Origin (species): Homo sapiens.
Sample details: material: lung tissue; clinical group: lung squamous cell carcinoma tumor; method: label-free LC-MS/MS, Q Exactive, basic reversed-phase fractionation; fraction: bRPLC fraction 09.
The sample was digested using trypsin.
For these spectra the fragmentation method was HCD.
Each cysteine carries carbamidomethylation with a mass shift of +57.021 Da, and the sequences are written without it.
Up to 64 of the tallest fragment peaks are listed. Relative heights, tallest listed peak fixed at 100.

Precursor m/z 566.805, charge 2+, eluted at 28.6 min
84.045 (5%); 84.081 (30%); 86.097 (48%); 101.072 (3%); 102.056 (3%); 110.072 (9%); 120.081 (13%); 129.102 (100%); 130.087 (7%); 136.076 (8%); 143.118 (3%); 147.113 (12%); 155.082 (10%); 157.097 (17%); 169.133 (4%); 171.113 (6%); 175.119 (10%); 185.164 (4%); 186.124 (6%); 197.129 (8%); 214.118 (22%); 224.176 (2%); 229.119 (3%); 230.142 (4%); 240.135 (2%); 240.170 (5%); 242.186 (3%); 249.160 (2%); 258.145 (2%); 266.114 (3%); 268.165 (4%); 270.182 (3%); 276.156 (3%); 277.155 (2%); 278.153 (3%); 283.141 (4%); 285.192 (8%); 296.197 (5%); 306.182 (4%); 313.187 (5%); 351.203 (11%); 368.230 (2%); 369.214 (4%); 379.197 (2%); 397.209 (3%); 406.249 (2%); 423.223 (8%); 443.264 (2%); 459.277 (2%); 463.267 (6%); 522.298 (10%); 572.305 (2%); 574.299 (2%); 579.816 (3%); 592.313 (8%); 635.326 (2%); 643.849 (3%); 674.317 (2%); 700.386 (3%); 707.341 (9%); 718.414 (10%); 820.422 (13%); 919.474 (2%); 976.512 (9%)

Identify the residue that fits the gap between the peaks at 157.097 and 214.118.
The step is 57.021; glycine (G) has residue mass 57.021 and matches it.

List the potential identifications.
[Carbamyl]-IGVLDEGKMK (99%)

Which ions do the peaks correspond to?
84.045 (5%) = E-18 immonium; 84.081 (30%) = K-17 immonium; 86.097 (48%) = L/I immonium; 101.072 (3%) = none; 102.056 (3%) = E immonium; 110.072 (9%) = none; 120.081 (13%) = none; 129.102 (100%) = a1; 130.087 (7%) = y1-17; 136.076 (8%) = none; 143.118 (3%) = none; 147.113 (12%) = y1; 155.082 (10%) = none; 157.097 (17%) = b1; 169.133 (4%) = none; 171.113 (6%) = none; 175.119 (10%) = none; 185.164 (4%) = none; 186.124 (6%) = a2; 197.129 (8%) = none; 214.118 (22%) = b2; 224.176 (2%) = none; 229.119 (3%) = internal LD; 230.142 (4%) = none; 240.135 (2%) = none; 240.170 (5%) = none; 242.186 (3%) = none; 249.160 (2%) = none; 258.145 (2%) = none; 266.114 (3%) = none; 268.165 (4%) = none; 270.182 (3%) = internal GVL; 276.156 (3%) = none; 277.155 (2%) = none; 278.153 (3%) = y2; 283.141 (4%) = none; 285.192 (8%) = a3; 296.197 (5%) = none; 306.182 (4%) = none; 313.187 (5%) = b3; 351.203 (11%) = none; 368.230 (2%) = none; 369.214 (4%) = none; 379.197 (2%) = none; 397.209 (3%) = none; 406.249 (2%) = y3; 423.223 (8%) = none; 443.264 (2%) = none; 459.277 (2%) = none; 463.267 (6%) = y4; 522.298 (10%) = none; 572.305 (2%) = none; 574.299 (2%) = y5-18; 579.816 (3%) = none; 592.313 (8%) = y5; 635.326 (2%) = none; 643.849 (3%) = none; 674.317 (2%) = none; 700.386 (3%) = none; 707.341 (9%) = y6; 718.414 (10%) = none; 820.422 (13%) = y7; 919.474 (2%) = none; 976.512 (9%) = y9

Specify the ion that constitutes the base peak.
The ion a1 gives the peak at m/z 129.102; it corresponds to the first residue (I), charge 1+, minus CO.

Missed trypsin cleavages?
1, after K8.

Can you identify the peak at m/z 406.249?
What appears at m/z 406.249 is y3, namely the last 3 residues (KMK), charge 1+.

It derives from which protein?
Small ribosomal subunit protein uS4 (RPS9, P46781), residues 84 to 93.